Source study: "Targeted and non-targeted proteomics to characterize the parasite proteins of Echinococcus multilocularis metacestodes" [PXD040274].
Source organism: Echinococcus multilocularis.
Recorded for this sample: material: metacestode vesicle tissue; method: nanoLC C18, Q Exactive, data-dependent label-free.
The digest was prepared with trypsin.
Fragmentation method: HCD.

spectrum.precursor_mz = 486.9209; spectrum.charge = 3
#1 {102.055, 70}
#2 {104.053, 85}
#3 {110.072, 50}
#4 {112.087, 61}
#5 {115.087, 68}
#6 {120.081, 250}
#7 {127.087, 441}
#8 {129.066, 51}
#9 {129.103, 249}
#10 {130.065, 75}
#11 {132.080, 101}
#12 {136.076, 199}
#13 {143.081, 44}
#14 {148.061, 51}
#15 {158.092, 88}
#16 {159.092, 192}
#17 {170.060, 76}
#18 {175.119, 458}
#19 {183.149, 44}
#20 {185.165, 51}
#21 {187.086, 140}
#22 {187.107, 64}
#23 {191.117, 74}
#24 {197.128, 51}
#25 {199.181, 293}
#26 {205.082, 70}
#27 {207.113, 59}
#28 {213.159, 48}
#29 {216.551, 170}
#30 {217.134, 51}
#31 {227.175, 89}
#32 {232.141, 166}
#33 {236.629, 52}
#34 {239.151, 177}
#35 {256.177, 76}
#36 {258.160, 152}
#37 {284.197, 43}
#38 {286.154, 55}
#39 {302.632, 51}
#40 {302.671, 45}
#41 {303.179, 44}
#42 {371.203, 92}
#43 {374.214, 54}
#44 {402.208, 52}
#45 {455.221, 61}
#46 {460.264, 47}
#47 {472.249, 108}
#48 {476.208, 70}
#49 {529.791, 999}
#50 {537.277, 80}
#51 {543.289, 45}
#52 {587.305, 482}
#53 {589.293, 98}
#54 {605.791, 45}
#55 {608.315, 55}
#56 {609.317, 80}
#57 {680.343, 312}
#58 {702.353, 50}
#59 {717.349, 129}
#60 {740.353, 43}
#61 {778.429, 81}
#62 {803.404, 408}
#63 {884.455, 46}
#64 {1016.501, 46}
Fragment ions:
y9++: 529.791
y10++: 587.305
y1: 175.119
y7: 803.404
y11++: 680.343
imm(Y): 136.076
imm(W): 159.092
a2: 258.160
y4: 472.249
internal-DVR: 371.203
y1-NH3: 158.092
internal-VR: 256.177
imm(E): 102.055
y4-NH3: 455.221
imm(R-NH3): 112.087
b2: 286.154
y7++: 402.208
y4++: 236.629
y5: 543.289
Sequences that fit:
  VWDVRPYAPAER	99%
PTMs: none
Theoretical neutral mass: 1457.7415 Da
Error: -0.5 ppm
Bond coverage: 7 of 11
Measured neutral mass: 1457.741 Da
Likely co-fragmented peptide: AGAGSATLSMAYAGAR (3+), giving b2 129.066, y3 303.179, y4 374.214, y5 537.277, y6 608.315